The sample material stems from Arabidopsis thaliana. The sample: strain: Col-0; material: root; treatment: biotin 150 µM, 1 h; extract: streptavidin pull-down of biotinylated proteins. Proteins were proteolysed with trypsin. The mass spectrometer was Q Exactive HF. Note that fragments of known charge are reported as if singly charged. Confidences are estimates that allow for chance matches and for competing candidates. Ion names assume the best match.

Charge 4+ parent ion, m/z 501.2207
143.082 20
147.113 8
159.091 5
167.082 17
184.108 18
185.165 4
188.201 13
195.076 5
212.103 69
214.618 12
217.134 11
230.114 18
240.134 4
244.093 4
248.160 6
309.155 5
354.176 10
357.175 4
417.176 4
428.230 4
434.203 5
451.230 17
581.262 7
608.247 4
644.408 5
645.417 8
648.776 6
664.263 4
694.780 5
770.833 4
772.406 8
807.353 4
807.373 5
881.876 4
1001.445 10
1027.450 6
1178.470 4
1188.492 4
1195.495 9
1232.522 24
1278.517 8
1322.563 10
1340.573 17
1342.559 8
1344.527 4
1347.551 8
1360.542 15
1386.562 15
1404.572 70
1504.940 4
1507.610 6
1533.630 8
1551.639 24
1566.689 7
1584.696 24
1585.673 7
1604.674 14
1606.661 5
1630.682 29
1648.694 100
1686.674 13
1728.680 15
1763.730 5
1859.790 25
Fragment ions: 147.113 y1; 248.160 y2; 1232.522 y10; 1347.551 y11; 1404.572 y12; 1551.639 y13; 1648.694 y14; 881.876 y15^2; 1859.790 y16; 143.082 b2; 240.134 b3; 354.176 b4; 451.230 b5; 608.247 y10-17^2; 1386.562 y12-18; 1533.630 y13-18; 1630.682 y14-18; 434.203 b5-17; 184.108 int(PN-28); 212.103 int(PN); 244.093 int(GDA); 309.155 int(PNP); 417.176 int(PFGD); 159.091 immonium W
What it could be:
1. AAPNPFGDAFQGPEMWTK with a potassium ion in place of a proton (+37.956 Da); the site is not settled (0.90)
Measured neutral mass: 2000.854 Da